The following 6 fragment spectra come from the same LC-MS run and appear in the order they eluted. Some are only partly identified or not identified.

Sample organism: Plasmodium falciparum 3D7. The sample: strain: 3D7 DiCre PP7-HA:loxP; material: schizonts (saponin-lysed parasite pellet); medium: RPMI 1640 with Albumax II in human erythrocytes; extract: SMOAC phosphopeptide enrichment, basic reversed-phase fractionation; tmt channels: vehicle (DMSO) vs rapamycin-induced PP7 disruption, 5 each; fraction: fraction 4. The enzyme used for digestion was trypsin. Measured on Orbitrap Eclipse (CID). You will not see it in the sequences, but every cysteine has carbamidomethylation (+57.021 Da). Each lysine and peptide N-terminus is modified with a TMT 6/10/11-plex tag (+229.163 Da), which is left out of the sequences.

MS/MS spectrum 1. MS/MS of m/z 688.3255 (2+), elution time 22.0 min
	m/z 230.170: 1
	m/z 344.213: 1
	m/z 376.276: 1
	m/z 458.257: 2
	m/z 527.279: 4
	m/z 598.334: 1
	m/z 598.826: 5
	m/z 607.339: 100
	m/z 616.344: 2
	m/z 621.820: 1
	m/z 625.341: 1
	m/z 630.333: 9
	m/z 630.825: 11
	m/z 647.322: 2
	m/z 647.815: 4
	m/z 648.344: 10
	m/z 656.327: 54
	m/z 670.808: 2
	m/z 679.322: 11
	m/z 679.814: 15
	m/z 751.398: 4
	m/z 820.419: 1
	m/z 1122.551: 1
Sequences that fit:
#1 NNS(+79.97)NNM(+15.99)K 0.99
Fragment ions:
376.276 y1
751.398 y4
344.213 b1
458.257 b2
820.419 y5-H3PO4
527.279 b3-H3PO4
656.327 precursor-CH4SO(2+)
679.322 precursor-H2O(2+)
679.814 precursor-NH3(2+)
230.170 intact tag

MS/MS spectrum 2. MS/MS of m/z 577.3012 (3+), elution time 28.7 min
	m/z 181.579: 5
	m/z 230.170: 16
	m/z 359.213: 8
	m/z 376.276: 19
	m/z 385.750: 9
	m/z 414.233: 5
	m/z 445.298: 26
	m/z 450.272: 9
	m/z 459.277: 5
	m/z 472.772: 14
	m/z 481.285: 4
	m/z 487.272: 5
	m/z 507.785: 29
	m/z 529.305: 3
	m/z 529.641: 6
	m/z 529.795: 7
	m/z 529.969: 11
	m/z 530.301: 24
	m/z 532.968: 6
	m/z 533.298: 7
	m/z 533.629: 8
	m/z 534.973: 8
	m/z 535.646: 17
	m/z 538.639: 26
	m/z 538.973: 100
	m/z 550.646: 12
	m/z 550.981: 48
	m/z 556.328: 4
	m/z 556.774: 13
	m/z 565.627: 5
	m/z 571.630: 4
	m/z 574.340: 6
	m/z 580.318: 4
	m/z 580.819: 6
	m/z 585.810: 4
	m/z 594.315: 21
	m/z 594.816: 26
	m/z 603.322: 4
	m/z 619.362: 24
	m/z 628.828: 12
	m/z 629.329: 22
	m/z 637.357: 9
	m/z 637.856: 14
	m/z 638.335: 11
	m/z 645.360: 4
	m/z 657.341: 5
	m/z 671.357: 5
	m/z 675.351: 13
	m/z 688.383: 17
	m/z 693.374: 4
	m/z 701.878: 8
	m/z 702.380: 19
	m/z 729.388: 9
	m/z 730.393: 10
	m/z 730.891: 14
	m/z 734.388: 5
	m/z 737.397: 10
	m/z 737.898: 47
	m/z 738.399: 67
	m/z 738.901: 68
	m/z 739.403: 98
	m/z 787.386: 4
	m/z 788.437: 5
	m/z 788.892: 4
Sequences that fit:
#1 EQSTLRNES(+79.97)K 0.99
Fragment ions:
376.276 y1
359.213 b1
487.272 b2
675.351 b4
788.437 b5
472.772 b6(2+)
529.795 b7(2+)
594.315 b8(2+)
445.298 y2-H3PO4
574.340 y3-H3PO4
688.383 y4-H3PO4
637.357 y9-H3PO4(2+)
657.341 b4-H2O
628.828 b9-H3PO4(2+)
459.277 a2
571.630 precursor-NH3(3+)
230.170 intact tag
594.816 b8(2+) M+1
637.856 y9-H3PO4(2+) M+1

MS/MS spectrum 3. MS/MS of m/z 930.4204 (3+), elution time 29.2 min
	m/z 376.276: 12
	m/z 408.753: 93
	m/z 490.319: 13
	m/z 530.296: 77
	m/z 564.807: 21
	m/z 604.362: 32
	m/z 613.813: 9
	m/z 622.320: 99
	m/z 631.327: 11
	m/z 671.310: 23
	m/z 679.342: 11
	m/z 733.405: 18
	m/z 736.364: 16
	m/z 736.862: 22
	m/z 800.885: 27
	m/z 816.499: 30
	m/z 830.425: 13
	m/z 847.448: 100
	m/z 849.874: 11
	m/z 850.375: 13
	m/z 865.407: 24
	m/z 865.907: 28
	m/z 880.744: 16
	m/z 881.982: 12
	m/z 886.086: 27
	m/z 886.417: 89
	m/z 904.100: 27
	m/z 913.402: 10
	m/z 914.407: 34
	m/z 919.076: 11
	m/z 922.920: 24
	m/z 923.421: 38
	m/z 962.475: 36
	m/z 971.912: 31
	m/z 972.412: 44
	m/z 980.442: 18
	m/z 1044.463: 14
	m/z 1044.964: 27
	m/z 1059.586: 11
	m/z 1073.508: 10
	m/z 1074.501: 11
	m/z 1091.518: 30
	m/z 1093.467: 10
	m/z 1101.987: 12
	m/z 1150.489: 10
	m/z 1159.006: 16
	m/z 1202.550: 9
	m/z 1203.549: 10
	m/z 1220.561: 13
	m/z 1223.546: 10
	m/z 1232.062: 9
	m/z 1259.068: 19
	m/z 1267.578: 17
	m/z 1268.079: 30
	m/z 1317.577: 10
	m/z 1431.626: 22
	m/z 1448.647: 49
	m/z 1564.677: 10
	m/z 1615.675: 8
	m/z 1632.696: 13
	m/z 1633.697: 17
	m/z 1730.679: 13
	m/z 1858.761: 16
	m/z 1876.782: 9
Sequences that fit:
#1 NKDQDS(+79.97)DNNEEDNENNK 0.99
Fragment ions:
376.276 y1
490.319 y2
604.362 y3
733.405 y4
847.448 y5
962.475 y6
1091.518 y7
1220.561 y8
1448.647 y10
1730.679 y12
816.499 b3
408.753 b3(2+)
1059.586 b5
530.296 b5(2+)
671.310 b7(2+)
849.874 b10(2+)
971.912 b12(2+)
830.425 y5-NH3
1073.508 y7-H2O
1074.501 y7-NH3
1202.550 y8-H2O
1317.577 y9-NH3
1431.626 y10-NH3
1632.696 y12-H3PO4
564.807 b6-H3PO4(2+)
622.320 b7-H3PO4(2+)
679.342 b8-H3PO4(2+)
736.364 b9-H3PO4(2+)
800.885 b10-H3PO4(2+)
865.407 b11-H3PO4(2+)
922.920 b12-H3PO4(2+)
1044.463 b14-H3PO4(2+)
736.862 b9-H3PO4(2+) M+1
850.375 b10(2+) M+1
865.907 b11-H3PO4(2+) M+1
923.421 b12-H3PO4(2+) M+1
972.412 b12(2+) M+1
1044.964 b14-H3PO4(2+) M+1
1203.549 y8-H2O M+1
1633.697 y12-H3PO4 M+1

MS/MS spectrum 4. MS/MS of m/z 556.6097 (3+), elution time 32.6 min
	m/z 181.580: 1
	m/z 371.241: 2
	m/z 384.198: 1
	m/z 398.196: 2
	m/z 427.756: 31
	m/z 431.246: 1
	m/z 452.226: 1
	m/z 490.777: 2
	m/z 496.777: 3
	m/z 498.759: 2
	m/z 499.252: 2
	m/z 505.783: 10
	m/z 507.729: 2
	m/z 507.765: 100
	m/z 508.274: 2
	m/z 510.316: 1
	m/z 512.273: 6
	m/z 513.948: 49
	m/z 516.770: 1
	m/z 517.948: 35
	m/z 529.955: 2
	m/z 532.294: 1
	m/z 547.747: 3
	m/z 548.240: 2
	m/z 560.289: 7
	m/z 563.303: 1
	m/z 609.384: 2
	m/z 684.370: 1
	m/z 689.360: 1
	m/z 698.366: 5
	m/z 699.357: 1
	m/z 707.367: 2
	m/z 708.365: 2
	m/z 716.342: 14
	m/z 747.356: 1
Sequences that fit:
#1 NSESS(+79.97)PMVRPVR 0.80
#2 NSES(+79.97)SPMVRPVR 0.10
The peaks do not settle the modification site.
Fragment ions, assuming the first:
371.241 y3
427.756 y7(2+)
431.246 b2
560.289 b3
747.356 b11(2+)
510.316 y4-NH3
609.384 y5-NH3
505.783 y9-H3PO4(2+)
716.342 b5-H3PO4
698.366 b11-H3PO4(2+)
532.294 a3

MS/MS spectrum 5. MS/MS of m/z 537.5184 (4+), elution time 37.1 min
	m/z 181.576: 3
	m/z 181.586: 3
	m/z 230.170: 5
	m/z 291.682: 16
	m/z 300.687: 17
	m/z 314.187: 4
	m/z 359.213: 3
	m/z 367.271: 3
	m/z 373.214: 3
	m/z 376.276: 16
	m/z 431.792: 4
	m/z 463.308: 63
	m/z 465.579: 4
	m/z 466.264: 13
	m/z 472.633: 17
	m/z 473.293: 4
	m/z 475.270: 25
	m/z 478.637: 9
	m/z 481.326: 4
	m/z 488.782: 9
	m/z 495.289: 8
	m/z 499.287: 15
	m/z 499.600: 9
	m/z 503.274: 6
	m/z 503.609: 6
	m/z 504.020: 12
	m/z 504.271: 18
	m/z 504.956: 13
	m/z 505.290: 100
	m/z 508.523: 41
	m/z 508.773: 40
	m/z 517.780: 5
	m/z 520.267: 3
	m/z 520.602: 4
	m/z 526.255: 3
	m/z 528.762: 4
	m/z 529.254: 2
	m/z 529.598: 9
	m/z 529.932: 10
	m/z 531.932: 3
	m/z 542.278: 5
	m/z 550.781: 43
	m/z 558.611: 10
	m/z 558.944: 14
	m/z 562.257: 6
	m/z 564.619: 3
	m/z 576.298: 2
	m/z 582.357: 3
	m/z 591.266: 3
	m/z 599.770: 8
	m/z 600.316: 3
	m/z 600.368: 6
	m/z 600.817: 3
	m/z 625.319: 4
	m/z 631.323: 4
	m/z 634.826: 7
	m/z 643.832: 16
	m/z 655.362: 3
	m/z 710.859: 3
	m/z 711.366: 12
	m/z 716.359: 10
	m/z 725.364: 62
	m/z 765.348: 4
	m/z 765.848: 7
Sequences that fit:
#1 ENS(+79.97)LSRSDVSYHSK 0.80
#2 ENSLS(+79.97)RSDVSYHSK 0.15
The peaks do not settle the modification site.
Fragment ions, assuming the first:
376.276 y1
463.308 y2
600.368 y3
300.687 y3(2+)
475.270 y6(2+)
576.298 y8(2+)
465.579 y10(3+)
503.274 y11(3+)
558.944 y12(3+)
359.213 b1
599.770 b8(2+)
562.257 b12(3+)
591.266 b13(3+)
582.357 y3-H2O
291.682 y3-H2O(2+)
373.214 y4-H2O(2+)
466.264 y6-H2O(2+)
542.278 b3-H3PO4
655.362 b4-H3PO4
550.781 b8-H3PO4(2+)
600.316 b9-H3PO4(2+)
643.832 b10-H3PO4(2+)
725.364 b11-H3PO4(2+)
765.348 b11-H2O(2+)
716.359 precursor(3+)
230.170 intact tag
503.609 y11(3+) M+1
600.817 b9-H3PO4(2+) M+1
765.848 b11-H2O(2+) M+1

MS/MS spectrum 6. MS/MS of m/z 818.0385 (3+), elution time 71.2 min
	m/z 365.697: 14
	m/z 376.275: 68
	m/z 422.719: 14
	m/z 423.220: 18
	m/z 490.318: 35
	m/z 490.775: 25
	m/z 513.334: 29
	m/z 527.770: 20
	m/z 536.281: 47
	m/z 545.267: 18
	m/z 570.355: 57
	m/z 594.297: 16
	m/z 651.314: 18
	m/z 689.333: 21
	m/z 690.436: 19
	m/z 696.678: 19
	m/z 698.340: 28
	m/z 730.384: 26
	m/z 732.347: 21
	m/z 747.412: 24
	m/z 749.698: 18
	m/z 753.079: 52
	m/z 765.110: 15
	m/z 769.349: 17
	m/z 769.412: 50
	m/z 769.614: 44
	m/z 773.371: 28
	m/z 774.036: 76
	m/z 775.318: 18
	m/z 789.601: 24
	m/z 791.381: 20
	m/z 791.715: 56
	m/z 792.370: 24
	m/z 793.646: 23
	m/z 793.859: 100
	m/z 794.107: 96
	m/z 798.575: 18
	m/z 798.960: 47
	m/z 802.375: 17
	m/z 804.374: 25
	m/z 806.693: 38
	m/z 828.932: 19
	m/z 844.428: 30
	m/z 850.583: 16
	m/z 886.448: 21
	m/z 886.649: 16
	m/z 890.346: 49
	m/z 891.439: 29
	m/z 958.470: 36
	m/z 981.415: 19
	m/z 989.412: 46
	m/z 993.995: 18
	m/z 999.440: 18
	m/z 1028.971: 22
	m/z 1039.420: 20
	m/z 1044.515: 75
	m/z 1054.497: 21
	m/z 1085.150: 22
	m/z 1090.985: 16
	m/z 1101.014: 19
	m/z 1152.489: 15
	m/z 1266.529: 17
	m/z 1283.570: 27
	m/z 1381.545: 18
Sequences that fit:
#1 S(+79.97)TNYDVYNDLNNCGHK 0.50
#2 ST(+79.97)NYDVYNDLNNCGHK 0.45
The peaks do not settle the modification site.
Fragment ions, assuming the first:
376.275 y1
513.334 y2
570.355 y3
730.384 y4
365.697 y4(2+)
844.428 y5
422.719 y5(2+)
958.470 y6
536.281 y7(2+)
732.347 y10(2+)
775.318 b4
890.346 b5
989.412 b6
1152.489 b7
1266.529 b8
1381.545 b9
527.770 y7-NH3(2+)
773.371 y11-NH3(2+)
792.370 b5-H3PO4
891.439 b6-H3PO4
1054.497 b7-H3PO4
1283.570 b9-H3PO4